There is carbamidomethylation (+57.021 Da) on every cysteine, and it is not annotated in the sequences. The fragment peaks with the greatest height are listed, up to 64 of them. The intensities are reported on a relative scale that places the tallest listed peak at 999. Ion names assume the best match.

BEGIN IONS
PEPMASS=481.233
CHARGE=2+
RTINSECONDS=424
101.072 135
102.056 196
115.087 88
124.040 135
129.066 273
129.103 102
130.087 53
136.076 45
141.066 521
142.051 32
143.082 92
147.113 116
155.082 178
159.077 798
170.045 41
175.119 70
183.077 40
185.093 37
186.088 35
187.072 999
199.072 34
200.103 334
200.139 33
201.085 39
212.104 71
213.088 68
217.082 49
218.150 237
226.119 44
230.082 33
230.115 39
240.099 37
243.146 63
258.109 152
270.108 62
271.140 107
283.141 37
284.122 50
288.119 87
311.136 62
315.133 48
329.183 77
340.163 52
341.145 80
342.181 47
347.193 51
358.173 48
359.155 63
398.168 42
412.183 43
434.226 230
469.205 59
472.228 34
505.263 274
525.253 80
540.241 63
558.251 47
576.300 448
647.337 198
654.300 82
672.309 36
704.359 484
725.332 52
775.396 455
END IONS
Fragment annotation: 147.113 is y1, 218.150 is y2, 347.193 is y3, 434.226 is y4, 505.263 is y5, 576.300 is y6, 647.337 is y7, 704.359 is y8, 775.396 is y9, 187.072 is b2, 258.109 is b3, 315.133 is b4, 129.103 is y1-H2O, 130.087 is y1-NH3, 200.139 is y2-H2O, 329.183 is y3-H2O, 240.099 is b3-H2O, 159.077 is a2, 230.115 is a3, 472.228 is p-H2O++, 101.072 is internal AG-CO, 115.087 is internal AA-CO, 129.066 is internal AG, 143.082 is internal AA, 199.072 is internal SE-H2O, 200.103 is internal AGA, 217.082 is internal SE, 270.108 is internal ASE-H2O, 271.140 is internal AGAA, 288.119 is internal ASE, 359.155 is internal AASE, 102.056 is immonium E
Best match: GEAGAAASEAK (prob. 99%)
Formula: C38H64N12O17; Monoisotopic mass: 960.4512 Da; Bond coverage: 9 of 10; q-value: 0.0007; Protein match: Uncharacterized protein (D9Q98_004762, A0A9D4YXR7); Protein positions: 294-304; Species: Chlorella vulgaris; Precursor neutral mass: 960.451 Da; Stretches of unproven order: G1-E2

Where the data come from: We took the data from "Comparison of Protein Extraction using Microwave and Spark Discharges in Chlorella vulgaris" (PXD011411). Sample organism: Chlorella vulgaris. Pellets bead-homogenised in TRIS/NaCl/TCEP buffer with CHAPS rinse; acetone precipitation, TCEP reduction, iodoacetamide alkylation, trypsin digestion, C18 stage-tip desalting; nano-LC reversed-phase C18 245 min gradient on Q Exactive, DDA Top10 HCD, label-free. Conditions of this sample: material: whole cells; treatment: spark discharge; extract: pellet; time: directly processed. Digestion protease: trypsin. Precursors were fragmented using HCD; instrument: Q Exactive.